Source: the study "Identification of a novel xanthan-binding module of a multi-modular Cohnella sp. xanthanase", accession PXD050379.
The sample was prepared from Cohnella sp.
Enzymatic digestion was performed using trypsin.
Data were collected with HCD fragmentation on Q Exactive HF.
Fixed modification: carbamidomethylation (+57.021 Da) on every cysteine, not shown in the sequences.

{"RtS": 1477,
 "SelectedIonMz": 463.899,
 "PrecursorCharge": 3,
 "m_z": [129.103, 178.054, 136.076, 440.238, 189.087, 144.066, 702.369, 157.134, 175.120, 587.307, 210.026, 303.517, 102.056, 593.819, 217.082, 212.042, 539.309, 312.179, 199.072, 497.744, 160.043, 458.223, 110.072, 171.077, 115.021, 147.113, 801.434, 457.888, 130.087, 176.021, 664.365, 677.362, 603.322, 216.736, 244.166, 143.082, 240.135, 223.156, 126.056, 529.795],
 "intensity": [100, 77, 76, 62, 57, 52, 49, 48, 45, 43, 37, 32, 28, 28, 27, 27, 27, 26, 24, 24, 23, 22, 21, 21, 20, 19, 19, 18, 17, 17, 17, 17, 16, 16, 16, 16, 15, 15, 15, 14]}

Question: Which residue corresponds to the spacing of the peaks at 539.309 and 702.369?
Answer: Observed 163.060, residue mass 163.063, matched to tyrosine (Y).

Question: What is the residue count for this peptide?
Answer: It has 11 residues.

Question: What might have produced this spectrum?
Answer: DTDEKVYVQHR (confidence 99%)

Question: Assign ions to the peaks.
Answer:
  102.056 imm. E
  110.072 imm. H
  136.076 imm. Y
  175.120 y_1
  189.087 a_2
  199.072 b_2-H2O
  217.082 b_2
  312.179 y_2
  440.238 y_3
  457.888 precursor-H2O 3+
  458.223 precursor-NH3 3+
  529.795 y_8 2+
  539.309 y_4
  587.307 y_9 2+
  702.369 y_5
  801.434 y_6

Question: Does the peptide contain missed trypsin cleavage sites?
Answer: 1 altogether: after K5.

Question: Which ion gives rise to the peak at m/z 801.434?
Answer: Peak m/z 801.434 -> y_6: the last 6 residues (VYVQHR), charge 1+.